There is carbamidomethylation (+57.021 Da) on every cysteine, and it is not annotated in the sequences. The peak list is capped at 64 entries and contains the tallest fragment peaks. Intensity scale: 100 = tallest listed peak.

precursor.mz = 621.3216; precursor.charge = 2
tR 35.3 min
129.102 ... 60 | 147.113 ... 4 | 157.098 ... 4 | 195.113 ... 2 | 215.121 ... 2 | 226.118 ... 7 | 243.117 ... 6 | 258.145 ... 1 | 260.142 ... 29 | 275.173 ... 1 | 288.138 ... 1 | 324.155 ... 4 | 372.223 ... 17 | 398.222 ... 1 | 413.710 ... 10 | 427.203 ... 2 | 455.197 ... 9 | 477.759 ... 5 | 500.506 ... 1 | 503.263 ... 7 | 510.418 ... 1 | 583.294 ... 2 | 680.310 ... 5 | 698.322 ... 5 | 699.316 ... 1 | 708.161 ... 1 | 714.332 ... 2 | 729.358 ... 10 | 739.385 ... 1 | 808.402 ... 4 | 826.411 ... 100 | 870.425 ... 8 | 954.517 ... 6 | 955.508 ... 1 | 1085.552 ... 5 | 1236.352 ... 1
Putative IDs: {"GVMKPPEMPQK": "high"}
Modifications: none
Monoisotopic mass: 1240.6308 Da
Precursor error: -1.7 ppm
Protein's organism: Homo sapiens
Precursor neutral mass: 1240.629 Da
Fragment ions:
y1 +K: 147.113
y2 +Q: 275.173
y3 +P: 372.223
y4 +M: 503.263
y6 +PE: 729.358
y7 +P: 826.411
y7^2: 413.710
y8 +K: 954.517
y8^2: 477.759
y9 +M: 1085.552
b2 +GV: 157.098
b3 +M: 288.138
b7: 739.385
b8 +M: 870.425
y2-17: 258.145
y7-18: 808.402
b4-18: 398.222
b8-17^2: 427.203
a2: 129.102
a3: 260.142
internal PP: 195.113
internal PQ: 226.118
internal PPE: 324.155
internal PPEM: 455.197
internal PPEMPQ: 680.310

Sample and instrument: Species: Homo sapiens. Fragment ions were generated by HCD.